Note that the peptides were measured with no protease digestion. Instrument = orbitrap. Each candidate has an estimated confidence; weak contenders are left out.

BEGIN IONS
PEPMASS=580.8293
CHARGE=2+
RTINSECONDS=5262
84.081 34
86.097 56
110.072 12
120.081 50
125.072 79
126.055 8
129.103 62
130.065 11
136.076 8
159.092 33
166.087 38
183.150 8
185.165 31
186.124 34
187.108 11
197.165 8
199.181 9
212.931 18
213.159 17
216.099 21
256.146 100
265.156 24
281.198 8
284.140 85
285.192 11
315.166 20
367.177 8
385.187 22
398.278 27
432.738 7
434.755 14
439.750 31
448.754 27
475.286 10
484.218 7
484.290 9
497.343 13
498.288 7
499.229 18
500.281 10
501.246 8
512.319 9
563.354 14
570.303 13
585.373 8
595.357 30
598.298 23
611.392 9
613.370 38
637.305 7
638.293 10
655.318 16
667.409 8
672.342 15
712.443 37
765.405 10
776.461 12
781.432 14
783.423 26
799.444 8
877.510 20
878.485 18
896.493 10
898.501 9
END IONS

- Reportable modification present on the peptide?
  The answer is no.

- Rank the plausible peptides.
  {"PWTNVGKLVF": "99%"}

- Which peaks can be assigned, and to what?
  84.081 → imm. K-NH3
86.097 → imm. L/I
120.081 → imm. F
159.092 → imm. W
166.087 → y1
185.165 → int LV-CO
186.124 → int GK
213.159 → int LV
216.099 → int TN
256.146 → a2
265.156 → y2
284.140 → b2
285.192 → int VGK
315.166 → int TNV
367.177 → b3-H2O
385.187 → b3
398.278 → int VGKL
439.750 → b8-H2O^2
448.754 → b8^2
498.288 → b9^2
499.229 → b4
501.246 → int WTNV
563.354 → y5
570.303 → a5
598.298 → b5
637.305 → b6-H2O
638.293 → b6-NH3
655.318 → b6
765.405 → b7-H2O
776.461 → y7
783.423 → b7
877.510 → y8
878.485 → b8-H2O
896.493 → b8